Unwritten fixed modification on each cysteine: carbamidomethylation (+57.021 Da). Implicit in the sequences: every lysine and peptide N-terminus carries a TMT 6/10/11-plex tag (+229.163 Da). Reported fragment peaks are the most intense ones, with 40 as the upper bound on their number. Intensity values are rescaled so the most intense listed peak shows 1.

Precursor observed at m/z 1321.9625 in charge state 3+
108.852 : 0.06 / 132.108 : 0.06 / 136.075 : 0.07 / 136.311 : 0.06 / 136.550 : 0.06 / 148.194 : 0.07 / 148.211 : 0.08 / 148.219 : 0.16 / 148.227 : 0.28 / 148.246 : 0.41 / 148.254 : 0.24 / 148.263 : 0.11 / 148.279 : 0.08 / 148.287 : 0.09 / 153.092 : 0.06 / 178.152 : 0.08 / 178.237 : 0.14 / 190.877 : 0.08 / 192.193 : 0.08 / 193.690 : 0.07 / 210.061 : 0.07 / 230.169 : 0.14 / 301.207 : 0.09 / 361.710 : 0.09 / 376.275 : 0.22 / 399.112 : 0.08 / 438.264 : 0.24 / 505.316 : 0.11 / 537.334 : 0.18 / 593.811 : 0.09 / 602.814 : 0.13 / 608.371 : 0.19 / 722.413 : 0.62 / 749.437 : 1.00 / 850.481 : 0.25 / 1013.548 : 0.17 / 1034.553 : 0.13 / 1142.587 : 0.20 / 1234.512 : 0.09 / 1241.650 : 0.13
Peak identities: y1 376.275, y2 505.316, y4 749.437, y5 850.481, y6 1013.548, y7 1142.587, y8 1241.650, b1 301.207, b2 438.264, b3 537.334, b4 608.371, b5 722.413, b5 2+ 361.710, b9 1034.553, b11-H2O 2+ 602.814, immonium Y 136.075, whole tag 230.169
Leading candidate: AHVANPSGASTECFVTDNADGTYQVEYTPFEK, strong, 90%
Precursor mass error: -0.5 ppm; Intensity explained: 61%; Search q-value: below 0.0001; Measured neutral mass: 3962.866 Da; Order not shown by the fragments: P6-A9, S10-Q24, P29-F30

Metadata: Source organism: Felis catus. Sample conditions: material: kidney cortex. Enzyme: trypsin. The peptides were measured on Orbitrap Fusion Lumos.